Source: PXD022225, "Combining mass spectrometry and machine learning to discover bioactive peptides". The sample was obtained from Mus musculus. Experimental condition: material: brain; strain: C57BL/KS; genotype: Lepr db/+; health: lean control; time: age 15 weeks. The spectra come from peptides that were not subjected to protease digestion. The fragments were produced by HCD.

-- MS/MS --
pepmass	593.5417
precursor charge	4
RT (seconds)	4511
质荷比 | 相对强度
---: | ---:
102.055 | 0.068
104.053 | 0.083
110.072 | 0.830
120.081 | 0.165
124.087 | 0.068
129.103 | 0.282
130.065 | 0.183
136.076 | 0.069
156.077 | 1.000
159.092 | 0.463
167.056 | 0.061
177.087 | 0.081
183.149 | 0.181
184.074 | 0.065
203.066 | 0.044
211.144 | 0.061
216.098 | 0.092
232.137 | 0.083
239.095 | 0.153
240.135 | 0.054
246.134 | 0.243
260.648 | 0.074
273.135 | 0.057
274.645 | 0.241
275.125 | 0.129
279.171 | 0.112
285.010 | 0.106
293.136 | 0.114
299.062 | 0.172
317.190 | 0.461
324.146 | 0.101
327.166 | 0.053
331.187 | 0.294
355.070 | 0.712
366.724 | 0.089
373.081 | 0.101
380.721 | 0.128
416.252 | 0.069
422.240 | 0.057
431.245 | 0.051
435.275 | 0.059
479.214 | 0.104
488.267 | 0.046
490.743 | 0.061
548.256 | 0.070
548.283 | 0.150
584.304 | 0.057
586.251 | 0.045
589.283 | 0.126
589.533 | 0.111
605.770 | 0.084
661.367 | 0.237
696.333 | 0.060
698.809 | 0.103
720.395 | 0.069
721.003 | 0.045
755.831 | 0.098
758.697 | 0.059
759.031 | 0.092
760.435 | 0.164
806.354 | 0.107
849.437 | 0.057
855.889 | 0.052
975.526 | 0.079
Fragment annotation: y1 (156.077), H immonium (110.072), W immonium (159.092), a2 (183.149), b7 (760.435), y2-H2O (275.125), b7 2+ (380.721), precursor-NH3 4+ (589.283), y2 (293.136), precursor-NH3 4+ M+1 (589.533), y12 2+ (806.354), y3 (479.214), y10 2+ (698.809), internal-WH (324.146), y11 2+ (755.831), internal-TN (216.098), y18 3+ M+1 (759.031), y9 2+ (605.770), M immonium (104.053), b9 (975.526), y8 2+ (548.256), y5 (720.395), E immonium (102.055), y7 2+ (490.743), b2 (211.144), b12 2+ (696.333), y18 3+ (758.697), b8-H2O 2+ (422.240), y6 (849.437), b8 2+ (431.245), b9 2+ (488.267), y17 3+ (721.003)
Putative peptide: PIEHGIITNWDDMEKIWHH (secure)
Modifications: none | Chemical formula: C108H155N29O30S | Monoisotopic mass: 2370.1215 Da | Precursor error: +6.8 ppm | Bonds covered: 13 of 18 | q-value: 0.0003 | Precursor neutral mass: 2370.138 Da | Residues whose order the peaks leave open: E3-I7, K15-I16